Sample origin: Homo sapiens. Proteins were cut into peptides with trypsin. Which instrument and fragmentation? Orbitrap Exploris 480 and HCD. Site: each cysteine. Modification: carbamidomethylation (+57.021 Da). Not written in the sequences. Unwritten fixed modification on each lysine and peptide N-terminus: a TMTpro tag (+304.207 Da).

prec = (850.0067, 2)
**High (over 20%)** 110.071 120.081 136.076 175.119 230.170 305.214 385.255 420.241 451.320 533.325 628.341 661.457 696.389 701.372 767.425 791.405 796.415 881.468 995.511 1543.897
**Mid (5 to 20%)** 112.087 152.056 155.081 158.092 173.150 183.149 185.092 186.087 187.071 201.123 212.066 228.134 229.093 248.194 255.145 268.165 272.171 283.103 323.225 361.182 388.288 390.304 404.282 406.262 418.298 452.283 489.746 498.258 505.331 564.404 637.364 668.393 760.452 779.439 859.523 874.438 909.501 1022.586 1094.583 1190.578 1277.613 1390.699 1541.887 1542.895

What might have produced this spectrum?
VEVQVLNIDIPR
Estimated confidence: 0.99
Competing matches: nothing close

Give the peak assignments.
175.119 (y1) | 533.325 (b2) | 305.214 (intact tag) | 385.255 (y3) | 272.171 (y2) | 404.282 (b1) | 112.087 (R-NH3 immonium) | 255.145 (y2-NH3) | 760.452 (b4) | 158.092 (y1-NH3) | 505.331 (a2) | 859.523 (b5)

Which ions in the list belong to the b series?
b1, b2, b4 and b5.

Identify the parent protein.
S1 RNA-binding domain-containing protein 1 (SRBD1, Q8N5C6), residues 973 to 984.

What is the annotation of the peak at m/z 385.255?
What appears at m/z 385.255 is y3, namely the last 3 residues (IPR), charge 1+.

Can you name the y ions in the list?
y1, y2 and y3.